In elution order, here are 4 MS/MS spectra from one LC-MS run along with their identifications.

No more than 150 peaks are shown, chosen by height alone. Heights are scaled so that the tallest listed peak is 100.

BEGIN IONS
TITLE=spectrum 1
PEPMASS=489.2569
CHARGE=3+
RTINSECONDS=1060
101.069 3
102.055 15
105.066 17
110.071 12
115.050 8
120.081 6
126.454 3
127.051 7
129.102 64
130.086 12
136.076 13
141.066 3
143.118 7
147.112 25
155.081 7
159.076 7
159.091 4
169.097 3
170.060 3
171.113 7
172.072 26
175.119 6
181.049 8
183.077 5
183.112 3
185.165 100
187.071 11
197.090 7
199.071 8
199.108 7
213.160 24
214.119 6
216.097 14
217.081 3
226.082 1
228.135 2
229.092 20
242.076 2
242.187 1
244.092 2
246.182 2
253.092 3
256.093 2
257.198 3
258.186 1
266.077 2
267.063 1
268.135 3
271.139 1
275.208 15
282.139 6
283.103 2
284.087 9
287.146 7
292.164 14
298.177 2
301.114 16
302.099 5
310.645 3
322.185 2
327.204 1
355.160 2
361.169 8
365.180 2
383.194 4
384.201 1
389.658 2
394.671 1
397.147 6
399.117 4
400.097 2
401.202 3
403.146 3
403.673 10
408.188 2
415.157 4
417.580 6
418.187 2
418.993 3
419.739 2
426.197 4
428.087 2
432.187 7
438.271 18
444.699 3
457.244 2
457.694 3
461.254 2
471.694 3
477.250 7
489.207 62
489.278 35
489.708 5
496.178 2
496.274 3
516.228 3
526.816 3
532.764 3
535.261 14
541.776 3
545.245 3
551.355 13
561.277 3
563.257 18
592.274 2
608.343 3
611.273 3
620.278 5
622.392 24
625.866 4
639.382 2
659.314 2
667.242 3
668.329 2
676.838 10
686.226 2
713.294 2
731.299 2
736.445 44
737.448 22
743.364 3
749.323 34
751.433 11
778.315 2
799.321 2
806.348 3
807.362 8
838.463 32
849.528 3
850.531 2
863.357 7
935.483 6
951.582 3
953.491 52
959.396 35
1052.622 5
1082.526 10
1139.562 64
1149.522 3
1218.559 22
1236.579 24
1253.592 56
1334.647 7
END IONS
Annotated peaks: 102.055 Imm-E, 129.102 y1-H2O, 130.086 y1-NH3, 136.076 Imm-Y, 147.112 y1, 159.076 int GE-CO, 172.072 int NG, 185.165 a2, 187.071 int GE, 199.071 int SE-H2O, 213.160 b2, 214.119 int VN, 217.081 int SE, 257.198 y2-H2O, 271.139 int VNG, 275.208 y2, 283.103 int NGE-H2O, 284.087 int GED-H2O, 292.164 int YK, 301.114 int NGE, 302.099 int GED, 327.204 b3, 401.202 int SEAL, 403.146 int DSEA, 419.739 y7++, 438.271 y3, 477.250 y8++, 532.764 y9-H2O++, 541.776 y9++, 551.355 y4, 561.277 y10-H2O++, 611.273 b6-NH3, 622.392 y5, 668.329 y12-NH3++, 676.838 y12++, 751.433 y6, 838.463 y7, 935.483 y8-H2O, 953.491 y8, 1082.526 y9, 1139.562 y10, 1236.579 y11-NH3, 1253.592 y11, 1334.647 y12-H2O
Putative peptide: IVNGEDSEALYKK
ID confidence: 0.99
Molecular formula: C64H104N16O23 | Monoisotopic mass: 1464.7460 Da | Residues the ladder does not order: none

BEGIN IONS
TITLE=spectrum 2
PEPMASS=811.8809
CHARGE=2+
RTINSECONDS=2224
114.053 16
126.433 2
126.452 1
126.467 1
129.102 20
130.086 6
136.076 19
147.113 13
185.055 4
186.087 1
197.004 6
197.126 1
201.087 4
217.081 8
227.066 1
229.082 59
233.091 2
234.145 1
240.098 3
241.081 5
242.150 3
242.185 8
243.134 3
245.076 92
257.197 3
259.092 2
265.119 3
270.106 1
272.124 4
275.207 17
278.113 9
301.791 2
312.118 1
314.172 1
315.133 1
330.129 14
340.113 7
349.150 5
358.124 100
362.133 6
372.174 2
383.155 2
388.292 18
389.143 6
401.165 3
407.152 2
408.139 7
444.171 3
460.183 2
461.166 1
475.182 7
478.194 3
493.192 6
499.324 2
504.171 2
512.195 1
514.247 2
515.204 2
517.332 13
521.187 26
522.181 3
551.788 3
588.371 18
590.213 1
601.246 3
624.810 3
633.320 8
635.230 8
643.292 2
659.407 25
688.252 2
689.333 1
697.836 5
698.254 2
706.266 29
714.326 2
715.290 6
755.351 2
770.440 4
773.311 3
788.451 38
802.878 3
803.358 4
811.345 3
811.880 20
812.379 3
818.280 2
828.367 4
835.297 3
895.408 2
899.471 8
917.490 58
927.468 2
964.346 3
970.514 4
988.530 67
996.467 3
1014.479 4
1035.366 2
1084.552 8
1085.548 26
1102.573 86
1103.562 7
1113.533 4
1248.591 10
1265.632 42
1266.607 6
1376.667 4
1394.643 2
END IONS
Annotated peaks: 114.053 b1, 129.102 y1-H2O, 130.086 y1-NH3, 136.076 Imm-Y, 147.113 y1, 186.087 int NA, 201.087 a2, 217.081 int DE-CO, 227.066 int DE-H2O, 229.082 b2, 241.081 int EE-H2O, 242.185 int LK, 243.134 int EL, 245.076 int DE, 257.197 y2-H2O, 259.092 int EE, 272.124 int EAA, 275.207 y2, 278.113 int YN, 314.172 int AEL, 330.129 a3, 340.113 b3-H2O, 349.150 int YNA, 358.124 b3, 388.292 y3, 401.165 int AEEA, 408.139 int DEY, 444.171 int NAEE, 478.194 int EYNA, 493.192 a4, 499.324 y4-H2O, 517.332 y4, 521.187 b4, 522.181 int DEYN, 551.788 y10++, 588.371 y5, 624.810 y11-NH3++, 633.320 y11++, 635.230 b5, 659.407 y6, 688.252 b6-H2O, 689.333 y12-NH3++, 697.836 y12++, 706.266 b6, 755.351 y13++, 770.440 y7-H2O, 788.451 y7, 802.878 parent-H2O++, 803.358 parent-NH3++, 811.880 parent++, 812.379 parent++ isotope, 818.280 b7-NH3, 899.471 y8-H2O, 917.490 y8, 964.346 b8, 970.514 y9-H2O, 988.530 y9, 1084.552 y10-H2O, 1085.548 y10-NH3, 1102.573 y10, 1248.591 y11-NH3, 1265.632 y11, 1376.667 y12-H2O
Putative peptide: [Acetyl]-ADEYNAEEAAELKK
ID confidence: 0.99
Molecular formula: C69H107N17O28 | Monoisotopic mass: 1621.7471 Da | Residues the ladder does not order: none

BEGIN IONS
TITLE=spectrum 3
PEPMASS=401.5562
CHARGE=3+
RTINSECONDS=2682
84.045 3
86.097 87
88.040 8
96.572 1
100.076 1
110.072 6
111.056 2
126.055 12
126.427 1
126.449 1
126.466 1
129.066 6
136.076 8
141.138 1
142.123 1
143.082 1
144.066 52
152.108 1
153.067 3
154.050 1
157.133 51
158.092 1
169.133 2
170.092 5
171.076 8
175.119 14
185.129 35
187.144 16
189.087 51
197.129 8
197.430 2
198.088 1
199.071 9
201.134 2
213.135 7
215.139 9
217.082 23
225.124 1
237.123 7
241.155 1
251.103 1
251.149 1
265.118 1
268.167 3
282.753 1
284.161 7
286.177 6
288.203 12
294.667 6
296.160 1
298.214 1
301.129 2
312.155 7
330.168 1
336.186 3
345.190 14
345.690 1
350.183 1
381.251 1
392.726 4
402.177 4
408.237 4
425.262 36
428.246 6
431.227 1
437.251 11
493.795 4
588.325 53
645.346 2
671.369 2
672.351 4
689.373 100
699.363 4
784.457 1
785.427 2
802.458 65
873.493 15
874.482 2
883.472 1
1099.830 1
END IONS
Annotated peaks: 86.097 Imm-L/I, 88.040 a1, 110.072 Imm-H, 136.076 Imm-Y, 157.133 int LA-CO, 158.092 y1-NH3, 175.119 y1, 185.129 int LA, 187.144 int TL-CO, 189.087 a2, 197.129 int TL-H2O, 199.071 b2-H2O, 213.135 y3++, 215.139 int TL, 217.082 b2, 237.123 int TY-CO, 251.149 int HL, 265.118 int TY, 268.167 int TLA-H2O, 286.177 int TLA, 288.203 y2, 294.667 y4++, 298.214 int LAL, 301.129 int YH, 312.155 b3-H2O, 330.168 b3, 336.186 y5-H2O++, 345.190 y5++, 345.690 y5++ isotope, 392.726 y6-H2O++, 402.177 int TYH, 408.237 y3-NH3, 425.262 y3, 428.246 y7-H2O++, 437.251 y7++, 493.795 y8++, 588.325 y4, 671.369 y5-H2O, 672.351 y5-NH3, 689.373 y5, 785.427 y6-NH3, 802.458 y6, 873.493 y7
Putative peptide: DTLALTYHLR
ID confidence: 0.99
Molecular formula: C54H87N15O16 | Monoisotopic mass: 1201.6455 Da | Residues the ladder does not order: D1-T2

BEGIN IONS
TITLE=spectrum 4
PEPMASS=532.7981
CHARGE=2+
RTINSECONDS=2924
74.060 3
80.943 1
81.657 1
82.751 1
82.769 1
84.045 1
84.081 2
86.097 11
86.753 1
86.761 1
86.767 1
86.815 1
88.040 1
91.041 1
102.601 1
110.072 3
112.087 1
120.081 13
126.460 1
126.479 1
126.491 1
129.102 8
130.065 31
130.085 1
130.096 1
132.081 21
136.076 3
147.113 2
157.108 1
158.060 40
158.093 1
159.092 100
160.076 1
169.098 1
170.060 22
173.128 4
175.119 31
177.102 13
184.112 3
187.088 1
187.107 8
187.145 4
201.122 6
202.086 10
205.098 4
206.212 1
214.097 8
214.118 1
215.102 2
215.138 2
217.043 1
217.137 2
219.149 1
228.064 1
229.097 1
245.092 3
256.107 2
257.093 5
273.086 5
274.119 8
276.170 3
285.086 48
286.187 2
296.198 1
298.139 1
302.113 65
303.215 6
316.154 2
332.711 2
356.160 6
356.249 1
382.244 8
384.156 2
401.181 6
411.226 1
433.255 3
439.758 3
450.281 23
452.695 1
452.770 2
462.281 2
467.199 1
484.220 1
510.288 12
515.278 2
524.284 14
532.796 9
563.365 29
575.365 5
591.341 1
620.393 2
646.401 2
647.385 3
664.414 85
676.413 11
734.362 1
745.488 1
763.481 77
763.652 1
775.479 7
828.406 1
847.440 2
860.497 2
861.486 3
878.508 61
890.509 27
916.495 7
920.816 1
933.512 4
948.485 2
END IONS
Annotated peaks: 74.060 Imm-T, 84.081 Imm-K-NH3, 86.097 Imm-L/I, 88.040 Imm-D, 112.087 Imm-R-NH3, 120.081 Imm-F, 157.108 y1-H2O, 158.093 y1-NH3, 159.092 Imm-W, 173.128 int VT-CO, 175.119 y1, 187.107 int DV-CO, 187.145 int TL-CO, 201.122 int VT, 215.102 int DV, 215.138 int TL, 274.119 a2, 276.170 int FK, 286.187 y2-NH3, 302.113 b2, 303.215 y2, 332.711 y5++, 382.244 y6++, 401.181 b3, 433.255 y3-NH3, 439.758 y7++, 450.281 y3, 484.220 b4-H2O, 524.284 parent-NH3++, 532.796 parent++, 563.365 y4, 646.401 y5-H2O, 647.385 y5-NH3, 664.414 y5, 763.481 y6, 860.497 y7-H2O, 861.486 y7-NH3, 878.508 y7
Putative peptide: WDVTLFKR
ID confidence: 0.99
Molecular formula: C51H77N13O12 | Monoisotopic mass: 1063.5815 Da | Residues the ladder does not order: none

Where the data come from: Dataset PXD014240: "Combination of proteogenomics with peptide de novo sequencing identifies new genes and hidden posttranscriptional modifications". Sample: Sordaria macrospora. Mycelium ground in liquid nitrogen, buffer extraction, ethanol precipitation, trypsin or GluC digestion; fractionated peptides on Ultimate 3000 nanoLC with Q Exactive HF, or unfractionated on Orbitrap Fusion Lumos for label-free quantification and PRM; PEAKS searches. Protein digestion was performed with trypsin.